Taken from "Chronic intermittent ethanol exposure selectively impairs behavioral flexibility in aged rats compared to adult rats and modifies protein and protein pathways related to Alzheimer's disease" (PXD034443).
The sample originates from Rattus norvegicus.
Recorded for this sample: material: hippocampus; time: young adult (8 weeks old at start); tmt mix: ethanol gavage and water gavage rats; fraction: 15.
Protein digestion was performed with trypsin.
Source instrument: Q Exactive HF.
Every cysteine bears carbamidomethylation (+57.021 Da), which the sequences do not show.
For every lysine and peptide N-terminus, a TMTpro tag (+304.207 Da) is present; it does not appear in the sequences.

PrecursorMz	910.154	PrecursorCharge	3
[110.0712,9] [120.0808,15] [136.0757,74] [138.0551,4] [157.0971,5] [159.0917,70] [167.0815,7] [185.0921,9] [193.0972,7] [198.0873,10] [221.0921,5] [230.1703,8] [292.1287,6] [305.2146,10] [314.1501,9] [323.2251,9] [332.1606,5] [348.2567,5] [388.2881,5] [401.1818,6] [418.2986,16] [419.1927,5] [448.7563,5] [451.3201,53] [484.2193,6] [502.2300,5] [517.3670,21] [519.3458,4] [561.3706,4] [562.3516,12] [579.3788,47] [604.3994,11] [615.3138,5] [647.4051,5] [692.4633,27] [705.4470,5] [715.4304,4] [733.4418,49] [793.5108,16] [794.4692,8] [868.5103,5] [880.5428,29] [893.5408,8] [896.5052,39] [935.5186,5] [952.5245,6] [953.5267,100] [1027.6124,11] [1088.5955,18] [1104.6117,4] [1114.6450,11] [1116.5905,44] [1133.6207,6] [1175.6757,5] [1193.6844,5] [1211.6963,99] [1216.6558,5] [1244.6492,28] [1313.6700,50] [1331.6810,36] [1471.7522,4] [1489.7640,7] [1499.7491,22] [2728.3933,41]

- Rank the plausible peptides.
  LVSEYGYQSWPSFSTLQK (99%)

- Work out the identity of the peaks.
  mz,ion
451.32,y1
579.38,y2
692.46,y3
793.51,y4
880.54,y5
1027.61,y6
1114.65,y7
1211.70,y8
418.30,b1
517.37,b2
604.40,b3
733.44,b4
896.51,b5
953.53,b6
1116.59,b7
1244.65,b8
1331.68,b9
561.37,y2-H2O
562.35,y2-NH3
1193.68,y8-H2O
715.43,b4-H2O
935.52,b6-H2O
1313.67,b9-H2O
1499.75,b10-H2O
705.45,a4
868.51,a5
1088.60,a7
1216.66,a8
157.10,PS-CO internal
167.08,PS-H2O internal
185.09,PS internal
193.10,YG-CO internal
221.09,YG internal
292.13,YQ internal
314.15,PSF-H2O internal
332.16,PSF internal
419.19,PSFS internal
120.08,imm(F)
136.08,imm(Y)
159.09,imm(W)
305.21,tag ion